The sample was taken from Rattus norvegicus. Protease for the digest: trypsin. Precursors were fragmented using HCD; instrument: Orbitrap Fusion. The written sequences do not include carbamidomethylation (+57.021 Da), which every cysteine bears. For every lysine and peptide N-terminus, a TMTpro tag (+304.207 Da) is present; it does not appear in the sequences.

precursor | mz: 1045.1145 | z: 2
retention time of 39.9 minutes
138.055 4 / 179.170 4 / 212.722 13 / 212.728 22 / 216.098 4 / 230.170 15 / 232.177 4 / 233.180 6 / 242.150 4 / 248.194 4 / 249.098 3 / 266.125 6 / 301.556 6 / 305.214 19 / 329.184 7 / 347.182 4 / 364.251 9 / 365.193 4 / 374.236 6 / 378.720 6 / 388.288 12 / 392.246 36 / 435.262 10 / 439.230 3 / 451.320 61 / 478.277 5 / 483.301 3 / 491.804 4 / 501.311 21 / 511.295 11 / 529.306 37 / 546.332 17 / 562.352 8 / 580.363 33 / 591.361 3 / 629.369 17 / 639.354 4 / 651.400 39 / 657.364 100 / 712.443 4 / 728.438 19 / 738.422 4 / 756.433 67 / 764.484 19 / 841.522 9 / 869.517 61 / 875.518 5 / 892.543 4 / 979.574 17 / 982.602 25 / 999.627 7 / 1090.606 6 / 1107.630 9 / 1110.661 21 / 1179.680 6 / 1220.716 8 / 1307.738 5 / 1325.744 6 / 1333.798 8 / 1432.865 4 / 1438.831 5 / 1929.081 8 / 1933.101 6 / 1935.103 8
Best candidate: SHQVLLQSQLAEK
Assignment confidence: confident
Mods: only the fixed ones; Formula: C80[13C]14H159N21[15N]4O27; Calculated monoisotopic mass: 2088.2188 Da; Error: -2.1 ppm; Cleavages seen: 12 of 12
Ions assigned:
* 451.32 = y1+ +K
* 580.36 = y2+ +E
* 651.40 = y3+ +A
* 764.48 = y4+ +L
* 892.54 = y5+ +Q
* 979.57 = y6+ +S
* 1107.63 = y7+ +Q
* 1220.72 = y8+ +L
* 1333.80 = y9+ +L
* 1432.87 = y10+ +V
* 392.25 = b1+ +S
* 529.31 = b2+ +H
* 657.36 = b3+ +Q
* 756.43 = b4+ +V
* 869.52 = b5+ +L
* 982.60 = b6+ +L
* 491.80 = b6++
* 1110.66 = b7+ +Q
* 1325.74 = b9+ +SQ
* 1438.83 = b10+ +L
* 562.35 = y2-H2O+
* 875.52 = y5-NH3+
* 1090.61 = y7-NH3+
* 511.30 = b2-H2O+
* 639.35 = b3-H2O+
* 738.42 = b4-H2O+
* 1179.68 = b8-H2O+
* 1307.74 = b9-H2O+
* 364.25 = a1+
* 501.31 = a2+
* 629.37 = a3+
* 728.44 = a4+
* 841.52 = a5+
* 216.10 = QS internal
* 242.15 = LQ internal
* 266.13 = HQ internal
* 329.18 = LQS internal
* 365.19 = HQV internal
* 478.28 = HQVL internal
* 305.21 = whole tag